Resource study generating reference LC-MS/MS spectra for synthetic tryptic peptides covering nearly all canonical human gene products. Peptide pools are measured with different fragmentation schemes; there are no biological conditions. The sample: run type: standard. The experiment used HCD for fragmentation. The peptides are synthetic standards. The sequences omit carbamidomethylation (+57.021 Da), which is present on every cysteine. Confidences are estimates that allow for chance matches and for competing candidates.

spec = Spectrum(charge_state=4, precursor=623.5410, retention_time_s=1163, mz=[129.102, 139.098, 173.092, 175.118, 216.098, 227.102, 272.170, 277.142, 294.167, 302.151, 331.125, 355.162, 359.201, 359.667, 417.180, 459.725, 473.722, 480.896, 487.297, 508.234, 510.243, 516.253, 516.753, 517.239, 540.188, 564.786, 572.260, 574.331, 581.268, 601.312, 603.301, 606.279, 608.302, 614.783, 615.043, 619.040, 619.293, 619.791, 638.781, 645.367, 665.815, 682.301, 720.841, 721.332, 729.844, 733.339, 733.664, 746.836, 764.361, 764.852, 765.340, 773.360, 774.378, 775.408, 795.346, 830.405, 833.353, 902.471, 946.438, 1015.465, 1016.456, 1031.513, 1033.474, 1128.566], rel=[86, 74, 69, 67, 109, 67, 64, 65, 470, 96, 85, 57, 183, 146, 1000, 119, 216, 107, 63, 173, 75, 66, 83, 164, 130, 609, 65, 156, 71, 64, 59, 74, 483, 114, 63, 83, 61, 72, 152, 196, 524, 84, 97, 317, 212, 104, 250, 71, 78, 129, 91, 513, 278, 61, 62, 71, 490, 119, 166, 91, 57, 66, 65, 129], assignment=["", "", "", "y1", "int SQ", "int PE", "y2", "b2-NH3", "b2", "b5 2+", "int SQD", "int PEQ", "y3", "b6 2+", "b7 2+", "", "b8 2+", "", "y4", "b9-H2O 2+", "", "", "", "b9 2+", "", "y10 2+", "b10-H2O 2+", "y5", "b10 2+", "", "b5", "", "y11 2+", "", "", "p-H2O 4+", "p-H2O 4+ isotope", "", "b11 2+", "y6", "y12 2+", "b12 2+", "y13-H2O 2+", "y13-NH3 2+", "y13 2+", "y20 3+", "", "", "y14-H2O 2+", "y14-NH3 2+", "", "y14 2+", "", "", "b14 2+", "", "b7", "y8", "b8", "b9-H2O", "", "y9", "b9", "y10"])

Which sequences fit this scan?
RHPPDDDLSQDSPEQEASKSPR (99%)

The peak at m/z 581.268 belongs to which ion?
The peak at m/z 581.268 comes from b10 2+, that is, the first 10 residues (RHPPDDDLSQ), charge 2+.